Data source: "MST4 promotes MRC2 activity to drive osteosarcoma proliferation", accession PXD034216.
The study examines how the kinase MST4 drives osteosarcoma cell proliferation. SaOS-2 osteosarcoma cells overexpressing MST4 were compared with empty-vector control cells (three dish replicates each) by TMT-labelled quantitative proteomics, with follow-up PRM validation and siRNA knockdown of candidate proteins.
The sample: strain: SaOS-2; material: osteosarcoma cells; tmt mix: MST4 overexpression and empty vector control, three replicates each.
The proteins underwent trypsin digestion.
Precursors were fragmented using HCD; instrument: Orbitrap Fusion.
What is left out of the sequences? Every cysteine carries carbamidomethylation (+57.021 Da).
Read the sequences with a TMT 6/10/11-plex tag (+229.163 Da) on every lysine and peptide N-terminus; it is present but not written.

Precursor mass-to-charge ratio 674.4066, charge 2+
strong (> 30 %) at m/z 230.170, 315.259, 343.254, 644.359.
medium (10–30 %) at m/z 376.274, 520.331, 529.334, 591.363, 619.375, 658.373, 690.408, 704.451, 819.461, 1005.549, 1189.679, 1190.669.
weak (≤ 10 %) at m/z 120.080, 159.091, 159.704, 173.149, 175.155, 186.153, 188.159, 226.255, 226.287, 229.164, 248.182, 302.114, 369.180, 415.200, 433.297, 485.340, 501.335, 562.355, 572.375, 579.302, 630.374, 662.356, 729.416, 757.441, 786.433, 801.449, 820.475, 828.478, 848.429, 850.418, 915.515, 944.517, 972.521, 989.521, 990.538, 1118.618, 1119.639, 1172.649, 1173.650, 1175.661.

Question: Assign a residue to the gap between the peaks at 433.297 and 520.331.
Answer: For a gap of 87.034, the match is serine (S), with residue mass 87.032.

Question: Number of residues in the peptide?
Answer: Residue count: 8.

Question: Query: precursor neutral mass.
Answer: 1346.799 Da [(m/z − 1.00728) × 2].

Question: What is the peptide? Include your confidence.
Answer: IWDLASGK, almost certain, 99%

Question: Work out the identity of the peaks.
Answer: 230.170 [tag ion]; 343.254 [b1]; 315.259 [a1]; 644.359 [b3]; 1005.549 [y7]; 704.451 [y5]; 819.461 [y6]; 376.274 [y1]; 591.363 [y4]; 520.331 [y3]; 529.334 [b2]; 757.441 [b4]; 433.297 [y2]; 828.478 [b5]; 159.091 [imm. W]; 501.335 [a2]; 972.521 [b7]; 915.515 [b6]; 302.114 [internal WD]; 415.200 [internal WDL]

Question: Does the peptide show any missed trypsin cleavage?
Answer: It has none.

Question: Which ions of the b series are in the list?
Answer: b1, b2, b3, b4, b5, b6 and b7.

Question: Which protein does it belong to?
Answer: Pleiotropic regulator 1 (PLRG1, O43660), residues 230 to 237.

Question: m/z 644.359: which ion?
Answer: The ion b3 accounts for m/z 644.359: the first 3 residues (IWD), charge 1+.